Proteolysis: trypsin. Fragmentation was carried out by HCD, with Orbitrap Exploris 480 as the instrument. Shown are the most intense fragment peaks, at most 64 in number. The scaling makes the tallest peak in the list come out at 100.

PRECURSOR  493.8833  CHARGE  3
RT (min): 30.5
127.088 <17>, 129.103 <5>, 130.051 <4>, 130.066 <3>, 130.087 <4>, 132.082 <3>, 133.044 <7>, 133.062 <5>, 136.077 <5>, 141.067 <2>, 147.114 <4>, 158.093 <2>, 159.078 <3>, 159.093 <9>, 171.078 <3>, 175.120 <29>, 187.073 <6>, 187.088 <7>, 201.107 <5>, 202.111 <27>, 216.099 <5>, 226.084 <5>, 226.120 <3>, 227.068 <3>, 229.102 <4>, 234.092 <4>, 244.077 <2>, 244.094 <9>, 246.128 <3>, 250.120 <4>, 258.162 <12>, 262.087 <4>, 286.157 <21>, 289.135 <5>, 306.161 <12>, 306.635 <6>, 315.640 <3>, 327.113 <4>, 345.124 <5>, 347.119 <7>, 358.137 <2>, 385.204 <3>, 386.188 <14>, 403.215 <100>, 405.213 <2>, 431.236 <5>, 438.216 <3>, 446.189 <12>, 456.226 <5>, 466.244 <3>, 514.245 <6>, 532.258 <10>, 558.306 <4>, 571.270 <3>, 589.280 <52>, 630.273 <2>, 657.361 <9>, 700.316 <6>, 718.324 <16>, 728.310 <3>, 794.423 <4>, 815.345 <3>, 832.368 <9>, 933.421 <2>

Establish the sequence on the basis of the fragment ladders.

The precursor sits at m/z 493.8833 with charge 3+, so the neutral mass is 1478.628 Da.

y series, read from the C-terminus, beginning at water plus a proton (19.018):
y1 175.120: +156.102 = R
y2 306.161: +131.041 = M
y3 403.215: +97.054 = P
y4 532.258: +129.043 = E
y5 589.280: +57.022 = G
y6 718.324: +129.044 = E
y7 832.368: +114.044 = N
y8 933.421: +101.053 = T
Step from the final y ion to the whole peptide (MH+): 546.21 = residues left unassigned

Take a proton (1.007) as the start and read the b series from the N-terminus:
b2 286.157: +285.150 = a gap consistent with E + R, or V + W
b3 446.189: +160.032 = C(+57.02)

From b 446.189, y 933.421 and the neutral mass: 101.03 = T

Together the steps give [gap 285.150]C(cam)TTNEGEPMR, with each open stretch written as its mass.

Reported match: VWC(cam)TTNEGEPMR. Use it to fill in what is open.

Gap 285.150 -> VW (285.148)
Its calculated mass is 1478.628 Da, and the precursor gives 1478.628.

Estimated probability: 0.99
Ions assigned: {"imm C(cam)": 133.044, "y1-NH3": 158.093, "EG-CO internal": 159.078, "imm W": 159.093, "y1": 175.120, "EG internal": 187.073, "PM-CO internal": 201.107, "y3^2": 202.111, "TN internal": 216.099, "NE-H2O internal": 226.084, "PM internal": 229.102, "C(cam)T-CO internal": 234.092, "C(cam)T-H2O internal": 244.077, "NE internal": 244.094, "a2": 258.162, "C(cam)T internal": 262.087, "b2": 286.157, "y2-NH3": 289.135, "y2": 306.161, "WC(cam) internal": 347.119, "y3-H2O": 385.204, "y3-NH3": 386.188, "y3": 403.215, "b3": 446.189, "y4-H2O": 514.245, "y4": 532.258, "y5-H2O": 571.270, "y5": 589.280, "b5-H2O": 630.273, "y6-H2O": 700.316, "y6": 718.324, "y7-NH3": 815.345, "y7": 832.368, "y8": 933.421}